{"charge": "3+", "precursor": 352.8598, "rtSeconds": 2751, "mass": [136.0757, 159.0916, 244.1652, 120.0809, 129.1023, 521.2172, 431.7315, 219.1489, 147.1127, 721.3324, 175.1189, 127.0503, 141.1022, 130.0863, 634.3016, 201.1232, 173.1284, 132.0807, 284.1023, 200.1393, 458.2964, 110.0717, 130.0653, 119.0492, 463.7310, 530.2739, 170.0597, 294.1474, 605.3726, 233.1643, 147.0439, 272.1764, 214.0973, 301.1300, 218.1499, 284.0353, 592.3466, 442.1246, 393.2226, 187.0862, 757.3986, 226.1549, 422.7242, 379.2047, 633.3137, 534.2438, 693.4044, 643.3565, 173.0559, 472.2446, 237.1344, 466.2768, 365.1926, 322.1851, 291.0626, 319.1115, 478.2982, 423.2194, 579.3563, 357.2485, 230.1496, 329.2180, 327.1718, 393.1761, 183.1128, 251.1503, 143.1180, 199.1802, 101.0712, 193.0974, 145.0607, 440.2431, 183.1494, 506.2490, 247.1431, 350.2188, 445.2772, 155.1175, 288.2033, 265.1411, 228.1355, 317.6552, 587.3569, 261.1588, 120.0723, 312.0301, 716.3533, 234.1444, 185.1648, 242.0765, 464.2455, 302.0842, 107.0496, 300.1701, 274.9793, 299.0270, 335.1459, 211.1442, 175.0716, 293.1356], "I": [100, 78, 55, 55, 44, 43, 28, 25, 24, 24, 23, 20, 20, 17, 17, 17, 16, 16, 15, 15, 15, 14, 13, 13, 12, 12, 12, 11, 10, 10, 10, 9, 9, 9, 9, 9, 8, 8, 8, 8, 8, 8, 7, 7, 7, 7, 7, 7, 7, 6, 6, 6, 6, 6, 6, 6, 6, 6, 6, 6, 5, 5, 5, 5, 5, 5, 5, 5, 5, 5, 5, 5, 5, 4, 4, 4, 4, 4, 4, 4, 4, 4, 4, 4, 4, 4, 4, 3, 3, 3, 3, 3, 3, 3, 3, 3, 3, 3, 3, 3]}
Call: LWNLHVM(ox)K [near certain]
Elemental formula: C49H77N13O11S
Calculated monoisotopic mass: 1055.5586 Da
Error: -1.0 ppm
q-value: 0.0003
From protein: Polycomb protein Suz12 (Suz12, Q80U70)
Location: 618-625
Taxon: Mus musculus
Labelled peaks:
  147.1127 y1 +K
  294.1474 y2 +M(ox)
  530.2739 y4 +HV
  643.3565 y5 +L
  322.1851 y5(2+)
  757.3986 y6 +N
  379.2047 y6(2+)
  472.2446 y7(2+) +W
  300.1701 b2 +LW
  129.1023 y1-18
  130.0863 y1-17
  230.1496 y2-64
  329.2180 y3-64
  466.2768 y4-64
  579.3563 y5-64
  693.4044 y6-64
  440.2431 y7-64(2+)
  463.7310 y7-17(2+)
  272.1764 a2
  110.0717 imm H
  159.0916 imm W

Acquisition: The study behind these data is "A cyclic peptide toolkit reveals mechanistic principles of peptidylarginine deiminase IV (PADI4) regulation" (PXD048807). Organism: Mus musculus. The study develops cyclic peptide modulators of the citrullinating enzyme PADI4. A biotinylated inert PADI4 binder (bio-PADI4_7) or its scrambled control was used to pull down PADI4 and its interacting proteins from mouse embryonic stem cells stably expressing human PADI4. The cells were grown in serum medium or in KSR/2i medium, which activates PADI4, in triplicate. Sample details: strain: E14 mouse embryonic stem cells; material: cell lysate; genotype: stable expression of human PADI4; extract: cyclic peptide pull-down. Protease for the digest: trypsin. Recorded with HCD fragmentation (instrument: Q Exactive).